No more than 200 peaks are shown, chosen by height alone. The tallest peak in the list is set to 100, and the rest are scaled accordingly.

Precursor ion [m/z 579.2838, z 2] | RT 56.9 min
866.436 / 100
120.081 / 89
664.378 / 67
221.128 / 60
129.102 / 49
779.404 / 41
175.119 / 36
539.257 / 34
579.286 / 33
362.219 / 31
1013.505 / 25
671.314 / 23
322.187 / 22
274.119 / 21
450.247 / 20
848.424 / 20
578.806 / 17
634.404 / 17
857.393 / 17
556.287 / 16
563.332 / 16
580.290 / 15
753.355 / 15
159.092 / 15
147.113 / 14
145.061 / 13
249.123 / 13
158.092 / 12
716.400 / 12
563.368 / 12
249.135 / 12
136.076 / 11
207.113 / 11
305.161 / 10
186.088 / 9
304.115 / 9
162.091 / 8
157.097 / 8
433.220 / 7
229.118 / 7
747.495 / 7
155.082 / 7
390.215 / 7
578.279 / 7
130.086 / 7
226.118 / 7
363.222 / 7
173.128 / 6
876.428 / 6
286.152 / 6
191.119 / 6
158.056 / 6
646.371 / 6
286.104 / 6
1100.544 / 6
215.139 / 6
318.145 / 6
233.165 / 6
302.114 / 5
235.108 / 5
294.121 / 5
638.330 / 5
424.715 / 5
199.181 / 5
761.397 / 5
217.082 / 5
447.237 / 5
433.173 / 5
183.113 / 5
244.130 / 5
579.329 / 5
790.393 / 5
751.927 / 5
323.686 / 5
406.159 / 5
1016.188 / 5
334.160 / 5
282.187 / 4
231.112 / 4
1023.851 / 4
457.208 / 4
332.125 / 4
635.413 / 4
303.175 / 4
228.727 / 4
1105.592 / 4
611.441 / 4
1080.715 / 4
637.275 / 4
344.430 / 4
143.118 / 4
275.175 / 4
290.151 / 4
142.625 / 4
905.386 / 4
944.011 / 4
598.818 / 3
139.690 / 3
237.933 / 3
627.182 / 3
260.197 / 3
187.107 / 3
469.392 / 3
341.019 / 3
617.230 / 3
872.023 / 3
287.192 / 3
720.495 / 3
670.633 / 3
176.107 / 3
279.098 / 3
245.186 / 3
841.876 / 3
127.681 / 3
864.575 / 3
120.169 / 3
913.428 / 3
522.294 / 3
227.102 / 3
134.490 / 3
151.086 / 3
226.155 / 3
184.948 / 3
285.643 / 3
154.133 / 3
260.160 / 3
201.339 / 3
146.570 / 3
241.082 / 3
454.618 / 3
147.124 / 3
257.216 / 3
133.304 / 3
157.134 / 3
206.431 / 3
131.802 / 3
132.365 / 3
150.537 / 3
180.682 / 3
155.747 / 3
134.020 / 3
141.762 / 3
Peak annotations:
175.119 y1 +R
322.187 y2 +F
450.247 y3 +Q
563.332 y4 +L
664.378 y5 +T
779.404 y6 +D
866.436 y7 +S
1013.505 y8 +F
145.061 b1 +(+43.01)-T
158.092 y1-NH3
305.161 y2-NH3
433.220 y3-NH3
646.371 y5-H2O
323.686 y5-H2O++
761.397 y6-H2O
848.424 y7-H2O
424.715 y7-H2O++
274.119 b2-H2O
579.286 parent++
207.113 int FS-CO
215.139 int TL
217.082 int DT
235.108 int FS
286.104 int SDT-H2O
304.115 int SDT
120.081 immonium F
Proposed sequence: (+43.01)-TFSDTLQFR (firm)
Chemical formula: C51H76N14O17; Calculated mass: 1156.5513 Da; Precursor error: +1.5 ppm; Backbone bonds with an ion: 8 of 8; Species: Homo sapiens

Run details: Sampled organism(s): Homo sapiens. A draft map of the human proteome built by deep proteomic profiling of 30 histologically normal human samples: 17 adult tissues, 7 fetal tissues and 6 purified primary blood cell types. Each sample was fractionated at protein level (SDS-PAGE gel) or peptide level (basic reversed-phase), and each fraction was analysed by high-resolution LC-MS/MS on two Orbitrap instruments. Experimental condition: clinical group: histologically normal; time: adult; material: monocytes; extract: basic reversed-phase peptide fractionation; method: basic reversed-phase fractionation, LTQ Orbitrap Elite; fraction: 14. Fragmentation was done with HCD.